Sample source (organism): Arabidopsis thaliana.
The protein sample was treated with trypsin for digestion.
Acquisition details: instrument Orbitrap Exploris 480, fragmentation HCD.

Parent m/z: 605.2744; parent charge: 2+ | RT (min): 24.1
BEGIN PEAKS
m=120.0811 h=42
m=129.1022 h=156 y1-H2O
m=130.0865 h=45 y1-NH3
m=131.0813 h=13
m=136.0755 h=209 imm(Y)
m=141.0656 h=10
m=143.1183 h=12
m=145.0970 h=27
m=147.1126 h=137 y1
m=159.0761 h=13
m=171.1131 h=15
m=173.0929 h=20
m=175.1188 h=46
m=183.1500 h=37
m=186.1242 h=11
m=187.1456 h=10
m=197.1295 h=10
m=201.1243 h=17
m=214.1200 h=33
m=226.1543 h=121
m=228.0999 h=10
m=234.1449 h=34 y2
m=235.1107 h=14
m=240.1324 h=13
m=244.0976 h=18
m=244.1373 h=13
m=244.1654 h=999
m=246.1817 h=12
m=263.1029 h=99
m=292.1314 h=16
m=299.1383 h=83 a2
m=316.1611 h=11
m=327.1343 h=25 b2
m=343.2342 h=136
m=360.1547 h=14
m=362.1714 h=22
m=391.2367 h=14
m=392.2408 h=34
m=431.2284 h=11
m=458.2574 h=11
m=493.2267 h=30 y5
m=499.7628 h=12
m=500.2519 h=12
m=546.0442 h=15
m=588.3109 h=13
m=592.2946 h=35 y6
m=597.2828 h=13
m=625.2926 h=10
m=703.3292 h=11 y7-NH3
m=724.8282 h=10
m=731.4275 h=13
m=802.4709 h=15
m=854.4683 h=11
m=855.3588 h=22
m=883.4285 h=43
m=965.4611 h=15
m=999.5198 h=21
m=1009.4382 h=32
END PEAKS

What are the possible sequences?
YYYQVGSDSK (almost certain, 99%)